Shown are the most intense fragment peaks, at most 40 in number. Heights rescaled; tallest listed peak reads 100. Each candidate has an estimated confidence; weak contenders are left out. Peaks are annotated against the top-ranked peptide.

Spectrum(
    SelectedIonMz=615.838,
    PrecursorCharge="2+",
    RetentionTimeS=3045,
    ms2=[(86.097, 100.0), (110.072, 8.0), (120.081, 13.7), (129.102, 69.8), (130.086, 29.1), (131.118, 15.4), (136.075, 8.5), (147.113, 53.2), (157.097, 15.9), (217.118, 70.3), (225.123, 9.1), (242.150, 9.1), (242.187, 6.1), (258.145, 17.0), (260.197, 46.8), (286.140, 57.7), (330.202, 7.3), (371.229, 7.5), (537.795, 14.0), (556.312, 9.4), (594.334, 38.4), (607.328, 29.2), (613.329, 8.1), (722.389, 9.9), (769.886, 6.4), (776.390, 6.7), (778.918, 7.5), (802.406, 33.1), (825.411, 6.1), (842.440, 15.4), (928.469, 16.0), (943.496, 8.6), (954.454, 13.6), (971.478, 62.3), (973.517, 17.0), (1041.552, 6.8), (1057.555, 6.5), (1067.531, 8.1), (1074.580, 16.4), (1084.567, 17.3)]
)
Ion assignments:
147.113  y1
260.197  y2
1074.580  y9
537.795  y9++
157.097  b1
258.145  b2
842.440  b7
971.478  b8
1084.567  b9
130.086  y1-NH3
242.187  y2-H2O
371.229  y3-H2O
1057.555  y9-NH3
825.411  b7-NH3
954.454  b8-NH3
1067.531  b9-NH3
129.102  a1
607.328  p-NH3++
86.097  imm(L/I)
Top candidate: [+43.0058]-LTAERVEELK (99%)
Formula: C52H91N15O19
Theoretical neutral mass: 1229.6616 Da
Intensity explained: 59%
Taxon: Homo sapiens
Stretches of unproven order: A3-E7

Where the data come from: Sample organism: Homo sapiens. Conditions of this sample: strain: U2OS; treatment: untreated; time: 0 h; extract: His10-SUMO-2 conjugate purification (denaturing). Digestion of the proteins employed trypsin. Ion dissociation was performed by HCD.